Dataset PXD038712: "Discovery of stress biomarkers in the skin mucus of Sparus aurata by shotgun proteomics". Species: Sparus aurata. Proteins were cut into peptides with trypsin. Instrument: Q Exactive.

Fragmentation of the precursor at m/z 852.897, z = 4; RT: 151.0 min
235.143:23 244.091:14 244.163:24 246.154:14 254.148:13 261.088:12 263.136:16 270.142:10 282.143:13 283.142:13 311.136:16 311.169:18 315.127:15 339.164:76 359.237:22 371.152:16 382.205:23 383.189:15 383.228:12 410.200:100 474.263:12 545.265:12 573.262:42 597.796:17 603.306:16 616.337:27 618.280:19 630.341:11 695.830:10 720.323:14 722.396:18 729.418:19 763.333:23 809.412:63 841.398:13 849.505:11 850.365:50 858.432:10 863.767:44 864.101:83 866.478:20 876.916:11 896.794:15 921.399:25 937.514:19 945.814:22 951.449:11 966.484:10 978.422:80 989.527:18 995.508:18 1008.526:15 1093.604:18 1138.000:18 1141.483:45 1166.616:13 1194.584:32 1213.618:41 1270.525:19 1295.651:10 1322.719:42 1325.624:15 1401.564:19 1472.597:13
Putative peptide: MLGAHIVGTGAGEMINEAALAMEYGASC(+57.02)EDIAR
Chance of being right: 0.99
Alternative assignments: -
Modified residues: carbamidomethylation on C28 | Explained intensity: 31% | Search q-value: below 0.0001 | Protein: Dihydrolipoyl dehydrogenase (DLD, A0A671UEK6) | Location: 449-481 | Measured neutral mass: 3407.559 Da
Interpreted peaks: 246.154 = y2, 315.127 = NEA internal, 359.237 = y3, 474.263 = y4, 597.796 = b13 2+, 603.306 = y5, 722.396 = b7, 763.333 = y6, 841.398 = b17 2+, 850.365 = y7, 876.916 = b18 2+, 921.399 = y8, 978.422 = y9, 1008.526 = b11, 1141.483 = y10, 1194.584 = b13, 1270.525 = y11, 1325.624 = b14, 1401.564 = y12, 1472.597 = y13